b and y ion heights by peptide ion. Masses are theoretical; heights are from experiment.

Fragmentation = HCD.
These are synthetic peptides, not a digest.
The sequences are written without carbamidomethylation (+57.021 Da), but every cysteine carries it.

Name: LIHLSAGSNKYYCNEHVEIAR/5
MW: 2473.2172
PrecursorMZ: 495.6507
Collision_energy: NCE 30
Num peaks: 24
175.119 37 y1
227.175 17 b2
246.156 8 y2
282.679 12 b5++
294.179 11 y5++
359.240 16 y3
362.709 26 y6++
364.234 72 b3
447.246 13 b9++
484.251 27 y8++
488.283 55 y4
527.921 13 y12+++
564.267 55 y9++
564.350 16 b5
565.935 10 y13+++
587.351 45 y5
594.946 20 y14+++
613.953 100 y15+++
637.632 35 y16+++
645.798 69 y10++
666.643 55 y17+++
704.337 40 y18+++
724.410 22 y6
727.330 46 y11++

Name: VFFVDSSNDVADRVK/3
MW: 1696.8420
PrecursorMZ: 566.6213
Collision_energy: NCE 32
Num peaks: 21
147.113 36 y1
246.181 3 y2
247.144 38 b2
344.211 3 y6++
394.213 6 b3
402.282 6 y3
493.281 3 b4
517.309 5 y4
545.778 25 y10++
588.346 26 y5
603.291 42 y11++
652.826 52 y12++
726.360 100 y13++
782.372 3 b7
799.894 37 y14++
802.442 8 y7
916.485 12 y8
1003.517 10 y9
1090.549 10 y10
1205.576 22 y11
1304.644 5 y12

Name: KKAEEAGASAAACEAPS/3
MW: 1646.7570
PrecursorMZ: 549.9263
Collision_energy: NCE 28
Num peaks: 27
106.050 1 y1
129.102 1 b2++
203.103 100 y2
257.197 1 b2
274.140 4 y3
328.234 1 b3
329.182 1 b6++
357.693 1 b7++
393.211 1 b8++
403.182 1 y4
436.727 1 b9++
457.277 1 b4
472.246 3 b10++
507.764 5 b11++
543.283 7 b12++
586.320 1 b5
623.298 9 b13++
657.357 2 b6
687.820 24 b14++
723.338 40 b15++
776.324 1 y8
785.415 3 b8
872.447 1 b9
943.484 2 b10
1014.521 3 b11
1085.559 4 b12
1245.589 1 b13

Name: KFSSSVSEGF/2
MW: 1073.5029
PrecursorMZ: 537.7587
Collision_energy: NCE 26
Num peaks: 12
166.086 88 y1
223.108 100 y2
276.171 6 b2
352.150 8 y3
363.203 3 b3
439.182 14 y4
455.219 8 b9++
537.267 31 b5
636.335 49 b6
723.367 30 b7
852.410 78 b8
909.431 72 b9

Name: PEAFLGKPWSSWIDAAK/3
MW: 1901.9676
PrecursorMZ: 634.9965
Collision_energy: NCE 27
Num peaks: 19
147.113 29 y1
218.150 13 y2
227.103 100 b2
289.187 18 y3
298.140 46 b3
445.208 35 b4
517.298 17 y5
558.292 23 b5
580.790 29 y10++
615.314 16 b6
644.838 15 y11++
673.349 27 y12++
729.891 41 y13++
790.409 19 y7
803.425 27 y14++
838.943 89 y15++
877.441 27 y8
903.465 20 y16++
1160.573 46 y10

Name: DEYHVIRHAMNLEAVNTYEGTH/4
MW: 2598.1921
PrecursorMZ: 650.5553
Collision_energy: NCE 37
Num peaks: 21
129.066 1 y2++
156.077 100 y1
245.077 6 b2
257.124 5 y2
314.146 12 y3
443.188 10 y4
456.216 3 b11+++
525.759 3 b8++
545.199 9 b4
561.278 9 b9++
606.252 10 y5
626.798 6 b10++
644.267 5 b5
683.820 41 b11++
707.299 6 y6
740.362 14 b12++
757.352 2 b6
804.883 24 b13++
821.342 7 y7
840.402 11 b14++
913.453 2 b7

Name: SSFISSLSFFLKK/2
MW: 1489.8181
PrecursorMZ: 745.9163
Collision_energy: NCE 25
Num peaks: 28
147.113 10 y1
175.071 5 b2
275.208 10 y2
322.140 53 b3
388.292 6 y3
435.224 19 b4
485.292 1 y8++
522.256 7 b5
528.808 5 y9++
535.360 7 y4
585.350 20 y10++
609.288 3 b6
658.884 44 y11++
682.429 8 y5
702.400 8 y12++
722.372 2 b7
769.461 27 y6
809.404 2 b8
882.545 14 y7
956.472 1 b9
969.577 31 y8
1056.609 100 y9
1103.541 2 b10
1169.693 24 y10
1216.625 2 b11
1316.761 6 y11
1344.720 1 b12
1403.793 1 y12

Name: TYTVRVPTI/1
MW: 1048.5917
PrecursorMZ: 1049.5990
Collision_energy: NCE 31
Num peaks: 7
265.118 8 b2
330.202 27 y3
366.166 21 b3
429.271 10 y4
465.234 9 b4
621.336 100 b5
720.404 52 b6